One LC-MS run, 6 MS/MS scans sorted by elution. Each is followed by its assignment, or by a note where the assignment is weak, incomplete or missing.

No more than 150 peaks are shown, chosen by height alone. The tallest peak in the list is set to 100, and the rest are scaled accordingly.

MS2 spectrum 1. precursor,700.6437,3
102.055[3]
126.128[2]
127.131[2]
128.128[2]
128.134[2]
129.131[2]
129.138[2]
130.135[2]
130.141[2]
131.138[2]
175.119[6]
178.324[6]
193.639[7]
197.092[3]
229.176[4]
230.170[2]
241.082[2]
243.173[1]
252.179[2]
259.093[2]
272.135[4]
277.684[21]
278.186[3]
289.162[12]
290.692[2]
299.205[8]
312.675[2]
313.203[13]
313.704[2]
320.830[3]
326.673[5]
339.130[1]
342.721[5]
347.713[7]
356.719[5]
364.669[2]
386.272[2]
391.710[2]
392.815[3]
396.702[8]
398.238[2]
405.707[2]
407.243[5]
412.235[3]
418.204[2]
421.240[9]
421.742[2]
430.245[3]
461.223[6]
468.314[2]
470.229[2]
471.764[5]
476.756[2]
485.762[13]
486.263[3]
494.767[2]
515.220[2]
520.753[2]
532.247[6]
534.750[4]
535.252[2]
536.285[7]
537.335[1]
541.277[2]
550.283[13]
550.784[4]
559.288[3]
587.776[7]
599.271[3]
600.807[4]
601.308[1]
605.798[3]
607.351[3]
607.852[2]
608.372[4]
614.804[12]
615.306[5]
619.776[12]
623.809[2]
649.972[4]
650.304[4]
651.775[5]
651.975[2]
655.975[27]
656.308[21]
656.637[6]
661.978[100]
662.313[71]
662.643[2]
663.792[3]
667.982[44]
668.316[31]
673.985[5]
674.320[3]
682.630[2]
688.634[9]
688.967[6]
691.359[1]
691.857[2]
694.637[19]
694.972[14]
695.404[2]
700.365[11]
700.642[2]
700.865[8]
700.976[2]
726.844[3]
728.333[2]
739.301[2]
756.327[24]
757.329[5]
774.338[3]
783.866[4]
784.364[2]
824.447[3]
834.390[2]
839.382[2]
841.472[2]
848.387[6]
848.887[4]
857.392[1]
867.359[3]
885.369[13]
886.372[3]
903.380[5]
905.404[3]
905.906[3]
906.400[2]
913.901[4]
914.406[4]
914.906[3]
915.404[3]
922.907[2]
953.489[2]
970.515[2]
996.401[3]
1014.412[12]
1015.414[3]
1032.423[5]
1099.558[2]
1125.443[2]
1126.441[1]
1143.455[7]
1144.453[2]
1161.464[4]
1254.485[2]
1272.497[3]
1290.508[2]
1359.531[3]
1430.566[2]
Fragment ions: none
Sequence: no confident match

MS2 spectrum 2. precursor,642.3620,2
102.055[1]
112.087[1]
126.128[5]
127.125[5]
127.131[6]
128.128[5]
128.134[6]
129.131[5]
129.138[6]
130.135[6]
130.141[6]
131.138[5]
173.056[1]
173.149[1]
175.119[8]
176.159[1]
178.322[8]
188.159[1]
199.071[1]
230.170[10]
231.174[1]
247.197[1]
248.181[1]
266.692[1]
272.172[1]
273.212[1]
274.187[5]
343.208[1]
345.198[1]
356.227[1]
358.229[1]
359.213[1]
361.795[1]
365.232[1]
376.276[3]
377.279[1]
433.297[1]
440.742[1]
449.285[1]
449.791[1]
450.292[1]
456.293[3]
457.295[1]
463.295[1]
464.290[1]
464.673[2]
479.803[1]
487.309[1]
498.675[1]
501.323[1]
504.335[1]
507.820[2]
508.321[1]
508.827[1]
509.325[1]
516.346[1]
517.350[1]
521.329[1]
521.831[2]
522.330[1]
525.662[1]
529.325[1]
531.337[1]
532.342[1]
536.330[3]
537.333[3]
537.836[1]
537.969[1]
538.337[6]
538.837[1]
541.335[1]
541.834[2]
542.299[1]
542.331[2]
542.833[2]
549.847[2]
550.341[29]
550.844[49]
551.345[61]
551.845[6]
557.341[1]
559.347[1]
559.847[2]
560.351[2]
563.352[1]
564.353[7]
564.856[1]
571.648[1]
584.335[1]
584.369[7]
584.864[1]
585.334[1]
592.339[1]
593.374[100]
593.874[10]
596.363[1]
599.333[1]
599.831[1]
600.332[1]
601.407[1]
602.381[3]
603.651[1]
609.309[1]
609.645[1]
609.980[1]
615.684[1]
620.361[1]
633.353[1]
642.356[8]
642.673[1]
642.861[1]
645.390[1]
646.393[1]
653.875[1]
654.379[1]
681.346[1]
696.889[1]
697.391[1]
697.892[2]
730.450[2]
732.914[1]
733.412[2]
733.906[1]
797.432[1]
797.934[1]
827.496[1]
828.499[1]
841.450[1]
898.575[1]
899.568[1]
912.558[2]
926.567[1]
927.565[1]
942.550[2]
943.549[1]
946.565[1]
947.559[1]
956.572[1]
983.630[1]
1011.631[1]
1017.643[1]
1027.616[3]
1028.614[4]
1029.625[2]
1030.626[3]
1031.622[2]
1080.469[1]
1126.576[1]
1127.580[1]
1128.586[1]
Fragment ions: none
Sequence: no reliable match

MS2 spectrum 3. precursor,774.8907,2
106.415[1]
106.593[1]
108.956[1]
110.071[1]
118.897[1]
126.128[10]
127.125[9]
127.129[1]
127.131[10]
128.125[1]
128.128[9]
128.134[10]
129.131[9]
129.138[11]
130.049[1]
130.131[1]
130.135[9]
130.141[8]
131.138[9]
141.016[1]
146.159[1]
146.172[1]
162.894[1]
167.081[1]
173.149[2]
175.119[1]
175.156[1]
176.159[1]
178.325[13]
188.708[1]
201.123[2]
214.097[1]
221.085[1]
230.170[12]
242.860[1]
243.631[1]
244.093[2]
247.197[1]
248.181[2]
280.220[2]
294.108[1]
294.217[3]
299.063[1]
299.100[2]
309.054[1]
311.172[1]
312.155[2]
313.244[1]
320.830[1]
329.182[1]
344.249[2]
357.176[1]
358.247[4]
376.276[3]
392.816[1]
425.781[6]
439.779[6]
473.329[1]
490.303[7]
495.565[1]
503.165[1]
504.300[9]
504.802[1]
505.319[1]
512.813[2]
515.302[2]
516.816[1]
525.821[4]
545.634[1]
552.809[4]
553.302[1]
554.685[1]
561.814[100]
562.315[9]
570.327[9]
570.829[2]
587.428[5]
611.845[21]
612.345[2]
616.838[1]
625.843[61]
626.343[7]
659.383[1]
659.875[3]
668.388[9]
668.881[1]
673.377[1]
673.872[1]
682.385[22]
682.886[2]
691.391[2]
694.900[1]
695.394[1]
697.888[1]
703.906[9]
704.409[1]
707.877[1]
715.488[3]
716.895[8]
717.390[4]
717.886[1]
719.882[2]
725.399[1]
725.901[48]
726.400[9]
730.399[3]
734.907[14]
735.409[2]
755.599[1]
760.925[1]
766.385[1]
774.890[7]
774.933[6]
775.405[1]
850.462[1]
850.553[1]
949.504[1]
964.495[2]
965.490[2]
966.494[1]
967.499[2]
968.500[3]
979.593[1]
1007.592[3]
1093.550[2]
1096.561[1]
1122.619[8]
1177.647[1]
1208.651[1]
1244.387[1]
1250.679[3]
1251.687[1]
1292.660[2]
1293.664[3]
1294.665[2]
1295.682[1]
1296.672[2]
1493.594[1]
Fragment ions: [(561.814, "b5++"), (625.843, "b6++"), (725.901, "precursor-H3PO4++"), (682.385, "b7++"), (230.170, "cleaved tag"), (129.138, "tag reporter"), (126.128, "tag reporter"), (128.134, "tag reporter"), (127.131, "tag reporter"), (127.125, "tag reporter"), (130.135, "tag reporter"), (562.315, "b5++ isotope"), (128.128, "tag reporter"), (129.131, "tag reporter"), (131.138, "tag reporter"), (726.400, "precursor-H3PO4++ isotope"), (504.300, "b4++"), (130.141, "tag reporter"), (1122.619, "b5"), (774.890, "precursor++"), (626.343, "b6++ isotope"), (587.428, "b1"), (552.809, "b5-H2O++"), (1250.679, "b6"), (715.488, "b2"), (1007.592, "b4"), (682.886, "b7++ isotope"), (201.123, "y2-H3PO4"), (299.100, "y2"), (244.093, "internal DQ"), (616.838, "b6-H2O++"), (850.553, "a3"), (673.872, "b7-NH3++"), (673.377, "b7-H2O++"), (1251.687, "b6 isotope"), (979.593, "a4"), (128.125, "tag reporter"), (329.182, "y3-H3PO4"), (130.131, "tag reporter"), (357.176, "internal DQL"), (553.302, "b5-NH3++"), (504.802, "b4++ isotope"), (127.129, "tag reporter")]
Sequence: [TMT6plex]-K[TMT6plex]QYEDQLS[Phospho] - likely, 70%

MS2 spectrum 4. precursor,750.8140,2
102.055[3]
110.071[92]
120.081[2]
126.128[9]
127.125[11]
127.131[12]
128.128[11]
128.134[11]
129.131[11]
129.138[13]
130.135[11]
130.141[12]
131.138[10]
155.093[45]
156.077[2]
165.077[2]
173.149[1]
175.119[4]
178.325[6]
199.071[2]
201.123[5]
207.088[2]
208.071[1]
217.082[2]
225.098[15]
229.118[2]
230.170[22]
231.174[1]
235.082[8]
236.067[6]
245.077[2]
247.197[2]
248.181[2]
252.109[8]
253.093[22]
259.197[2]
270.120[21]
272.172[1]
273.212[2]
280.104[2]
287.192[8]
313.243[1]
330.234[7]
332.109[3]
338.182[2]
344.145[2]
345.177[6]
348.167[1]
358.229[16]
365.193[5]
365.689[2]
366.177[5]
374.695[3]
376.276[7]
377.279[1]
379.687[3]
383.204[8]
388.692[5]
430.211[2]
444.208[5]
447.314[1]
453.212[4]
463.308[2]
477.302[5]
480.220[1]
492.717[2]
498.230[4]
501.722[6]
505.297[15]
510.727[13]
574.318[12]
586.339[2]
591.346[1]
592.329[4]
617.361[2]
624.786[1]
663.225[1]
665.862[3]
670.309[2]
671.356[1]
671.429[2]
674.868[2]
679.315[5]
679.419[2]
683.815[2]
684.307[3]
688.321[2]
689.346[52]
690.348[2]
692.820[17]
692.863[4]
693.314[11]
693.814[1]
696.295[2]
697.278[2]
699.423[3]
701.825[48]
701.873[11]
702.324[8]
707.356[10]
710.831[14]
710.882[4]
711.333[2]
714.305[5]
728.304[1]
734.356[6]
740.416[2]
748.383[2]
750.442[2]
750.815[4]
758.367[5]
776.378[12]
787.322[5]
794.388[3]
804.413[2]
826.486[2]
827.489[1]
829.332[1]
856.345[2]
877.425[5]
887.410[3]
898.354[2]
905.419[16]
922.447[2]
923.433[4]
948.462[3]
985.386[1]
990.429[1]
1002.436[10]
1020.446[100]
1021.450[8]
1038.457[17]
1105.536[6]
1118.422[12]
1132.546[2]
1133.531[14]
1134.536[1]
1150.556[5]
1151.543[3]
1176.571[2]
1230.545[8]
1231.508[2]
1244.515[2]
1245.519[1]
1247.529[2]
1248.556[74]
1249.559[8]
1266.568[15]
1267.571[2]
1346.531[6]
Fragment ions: none
Sequence: no reliable match

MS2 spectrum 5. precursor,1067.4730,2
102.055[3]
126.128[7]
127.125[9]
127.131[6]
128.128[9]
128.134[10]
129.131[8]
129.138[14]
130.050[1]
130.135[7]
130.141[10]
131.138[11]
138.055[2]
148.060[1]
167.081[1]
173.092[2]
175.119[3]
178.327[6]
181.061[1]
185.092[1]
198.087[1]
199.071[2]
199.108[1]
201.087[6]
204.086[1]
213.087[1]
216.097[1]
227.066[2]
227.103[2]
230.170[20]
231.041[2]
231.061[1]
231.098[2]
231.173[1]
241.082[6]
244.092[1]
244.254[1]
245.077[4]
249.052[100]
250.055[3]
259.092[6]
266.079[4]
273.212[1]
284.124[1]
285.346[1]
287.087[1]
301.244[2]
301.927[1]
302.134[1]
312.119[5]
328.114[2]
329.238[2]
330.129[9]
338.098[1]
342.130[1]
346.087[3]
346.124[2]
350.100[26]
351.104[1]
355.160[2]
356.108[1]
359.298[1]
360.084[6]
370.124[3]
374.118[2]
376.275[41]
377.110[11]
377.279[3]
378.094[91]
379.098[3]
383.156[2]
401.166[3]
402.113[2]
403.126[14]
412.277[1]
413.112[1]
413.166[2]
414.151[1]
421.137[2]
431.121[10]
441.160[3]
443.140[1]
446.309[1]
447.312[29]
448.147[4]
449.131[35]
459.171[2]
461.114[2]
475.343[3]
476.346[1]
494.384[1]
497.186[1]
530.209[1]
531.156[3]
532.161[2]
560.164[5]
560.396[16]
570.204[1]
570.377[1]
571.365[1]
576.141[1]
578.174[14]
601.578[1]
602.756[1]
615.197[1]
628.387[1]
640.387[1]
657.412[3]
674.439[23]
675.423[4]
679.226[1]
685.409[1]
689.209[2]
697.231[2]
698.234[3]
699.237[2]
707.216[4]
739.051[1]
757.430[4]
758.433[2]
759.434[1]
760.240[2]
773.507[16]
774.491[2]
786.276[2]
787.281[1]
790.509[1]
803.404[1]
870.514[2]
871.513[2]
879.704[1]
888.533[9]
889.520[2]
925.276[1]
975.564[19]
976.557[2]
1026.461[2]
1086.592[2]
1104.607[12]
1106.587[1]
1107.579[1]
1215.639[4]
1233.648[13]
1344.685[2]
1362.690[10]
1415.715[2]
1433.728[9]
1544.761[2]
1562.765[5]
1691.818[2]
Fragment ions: none
Sequence: unidentified

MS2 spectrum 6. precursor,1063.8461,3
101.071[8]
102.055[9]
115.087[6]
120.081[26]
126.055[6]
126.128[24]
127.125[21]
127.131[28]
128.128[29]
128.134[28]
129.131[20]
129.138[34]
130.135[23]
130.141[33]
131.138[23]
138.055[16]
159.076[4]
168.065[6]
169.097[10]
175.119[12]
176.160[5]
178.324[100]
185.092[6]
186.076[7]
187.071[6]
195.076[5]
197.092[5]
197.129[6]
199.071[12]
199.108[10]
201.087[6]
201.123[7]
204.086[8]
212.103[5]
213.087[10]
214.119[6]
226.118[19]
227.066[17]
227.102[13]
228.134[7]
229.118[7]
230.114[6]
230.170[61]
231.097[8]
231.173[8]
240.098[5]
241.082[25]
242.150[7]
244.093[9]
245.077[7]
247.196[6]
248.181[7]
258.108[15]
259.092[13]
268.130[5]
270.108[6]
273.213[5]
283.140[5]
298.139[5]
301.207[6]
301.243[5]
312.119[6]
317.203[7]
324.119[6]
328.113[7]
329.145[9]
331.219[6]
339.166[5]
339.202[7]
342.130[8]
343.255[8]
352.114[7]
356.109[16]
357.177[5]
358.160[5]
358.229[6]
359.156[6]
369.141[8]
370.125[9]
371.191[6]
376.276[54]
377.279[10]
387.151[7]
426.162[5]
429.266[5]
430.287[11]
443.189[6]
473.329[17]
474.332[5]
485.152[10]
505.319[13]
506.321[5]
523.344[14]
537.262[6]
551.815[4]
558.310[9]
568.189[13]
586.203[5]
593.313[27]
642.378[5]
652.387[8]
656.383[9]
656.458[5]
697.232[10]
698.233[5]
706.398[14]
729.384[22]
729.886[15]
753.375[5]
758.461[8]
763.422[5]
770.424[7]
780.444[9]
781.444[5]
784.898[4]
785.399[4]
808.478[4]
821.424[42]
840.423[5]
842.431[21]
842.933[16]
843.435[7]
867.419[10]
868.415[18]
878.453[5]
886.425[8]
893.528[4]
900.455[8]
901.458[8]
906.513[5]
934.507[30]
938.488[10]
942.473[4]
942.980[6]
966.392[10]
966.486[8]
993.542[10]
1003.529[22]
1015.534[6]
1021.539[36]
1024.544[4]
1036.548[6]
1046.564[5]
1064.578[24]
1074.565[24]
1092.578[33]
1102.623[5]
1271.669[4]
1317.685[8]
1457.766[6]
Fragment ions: none
Sequence: not identified

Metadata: The sample was sourced from Mus musculus. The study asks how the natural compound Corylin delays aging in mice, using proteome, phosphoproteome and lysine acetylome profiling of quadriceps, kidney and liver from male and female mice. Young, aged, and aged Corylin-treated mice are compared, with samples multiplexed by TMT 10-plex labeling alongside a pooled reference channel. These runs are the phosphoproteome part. Tissue proteins extracted, trypsin digested, TMT 10-plex labeled and pooled; acetyl-lysine immunoaffinity enrichment, then TiO2 phosphopeptide enrichment of flow-through; 2D nanoLC-MS/MS on Dionex UltiMate 3000 with Orbitrap Fusion Lumos, MS2 quantification. Recorded for this sample: strain: C57BL/6J; material: quadriceps muscle; extract: TiO2 phosphopeptide enrichment (acetyl-lysine flow-through); sex: male; mixed groups: young, aged, aged + Corylin, pooled reference. Protease for the digest: trypsin. Instrument | Orbitrap Fusion Lumos.